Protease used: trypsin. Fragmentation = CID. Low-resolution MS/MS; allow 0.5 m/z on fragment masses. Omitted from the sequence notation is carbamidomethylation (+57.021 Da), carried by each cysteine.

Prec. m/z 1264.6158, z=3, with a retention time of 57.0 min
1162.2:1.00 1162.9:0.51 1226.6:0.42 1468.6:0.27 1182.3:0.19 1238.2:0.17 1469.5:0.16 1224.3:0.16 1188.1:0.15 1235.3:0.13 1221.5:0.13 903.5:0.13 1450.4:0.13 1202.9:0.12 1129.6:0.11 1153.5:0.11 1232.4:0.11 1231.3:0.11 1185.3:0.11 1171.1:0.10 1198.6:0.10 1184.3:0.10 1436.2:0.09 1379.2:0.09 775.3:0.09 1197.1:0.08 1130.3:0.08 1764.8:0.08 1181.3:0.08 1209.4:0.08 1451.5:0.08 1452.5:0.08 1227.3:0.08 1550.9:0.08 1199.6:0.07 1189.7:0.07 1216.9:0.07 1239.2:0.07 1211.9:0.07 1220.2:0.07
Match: ETPSCPKPVQDTQPPESPVENSEQLLQTNSGAVAR with an M+1 precursor - 60% or something else - 40%
Neutral mass: 3790.826 Da (M+1 peak)
Fragment annotation:
1162.2:1.00[y22²⁺] 1162.9:0.51[unknown] 1226.6:0.42[unknown] 1468.6:0.27[b13] 1182.3:0.19[unknown] 1238.2:0.17[unknown] 1469.5:0.16[b13 M+1] 1224.3:0.16[unknown] 1188.1:0.15[unknown] 1235.3:0.13[unknown] 1221.5:0.13[b11-H2O or y34³⁺] 903.5:0.13[y9] 1450.4:0.13[unknown] 1202.9:0.12[b22²⁺] 1129.6:0.11[y11] 1153.5:0.11[y22-NH3²⁺ or y22-H2O²⁺] 1232.4:0.11[unknown] 1231.3:0.11[unknown] 1185.3:0.11[unknown] 1171.1:0.10[unknown] 1198.6:0.10[unknown] 1184.3:0.10[unknown] 1436.2:0.09[unknown] 1379.2:0.09[b25-H2O²⁺] 775.3:0.09[y8] 1197.1:0.08[unknown] 1130.3:0.08[unknown] 1764.8:0.08[b33-NH3²⁺ or b33-H2O²⁺] 1181.3:0.08[unknown] 1209.4:0.08[unknown] 1451.5:0.08[unknown] 1452.5:0.08[unknown] 1227.3:0.08[unknown] 1550.9:0.08[unknown] 1199.6:0.07[unknown] 1189.7:0.07[unknown] 1216.9:0.07[y23-H2O²⁺] 1239.2:0.07[unknown] 1211.9:0.07[unknown] 1220.2:0.07[unknown]